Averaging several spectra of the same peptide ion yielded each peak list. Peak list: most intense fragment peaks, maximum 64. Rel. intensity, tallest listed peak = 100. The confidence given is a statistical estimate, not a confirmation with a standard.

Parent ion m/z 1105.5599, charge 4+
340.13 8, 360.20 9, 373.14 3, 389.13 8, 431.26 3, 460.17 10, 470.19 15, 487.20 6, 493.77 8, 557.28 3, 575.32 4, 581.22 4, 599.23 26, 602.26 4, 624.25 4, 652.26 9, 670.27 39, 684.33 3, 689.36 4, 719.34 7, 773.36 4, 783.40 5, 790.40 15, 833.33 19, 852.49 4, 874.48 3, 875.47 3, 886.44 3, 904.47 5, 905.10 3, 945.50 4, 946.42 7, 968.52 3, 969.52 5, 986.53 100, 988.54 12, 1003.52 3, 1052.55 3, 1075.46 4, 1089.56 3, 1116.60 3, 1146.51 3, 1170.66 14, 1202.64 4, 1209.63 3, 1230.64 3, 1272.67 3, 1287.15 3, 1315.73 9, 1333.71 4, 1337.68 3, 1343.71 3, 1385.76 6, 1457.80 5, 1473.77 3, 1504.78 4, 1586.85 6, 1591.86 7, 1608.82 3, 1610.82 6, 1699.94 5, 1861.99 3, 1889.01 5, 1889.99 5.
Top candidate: Q(-17.03)VSGDEAYLEAAPLAELHAPAGMILPVTSGNYAIPVTNGSGAVGK
Match probability: 90%
Modified residues: cyclisation to pyroglutamate on Q1; Explained intensity: 63%; Bonds covered: 16 of 44; Order taken from the database: Q1-D5, A12-L25, P26-S29, G30-N31, A33-I34, P35-V36, G39-S40, G41-K45
Fragment annotation:
986.53,y11
670.27,b7
599.23,b6
833.33,b8
470.19,b5
790.40,y9
1170.66,y13
652.26,b7-H2O
493.77,y11^2
389.13,SGDE internal
946.42,b9
1889.99,y20+i
969.52,y11-NH3
1889.01,y20
689.36,y8
581.22,b6-H2O
575.32,y7
1504.78,y16
1333.71,y14
1075.46,b10
968.52,y11-H2O
431.26,y5
373.14,GDEA internal
1473.77,p^3
1146.51,b11

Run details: The sample analysed here came from Escherichia coli. How were the ions fragmented? By HCD.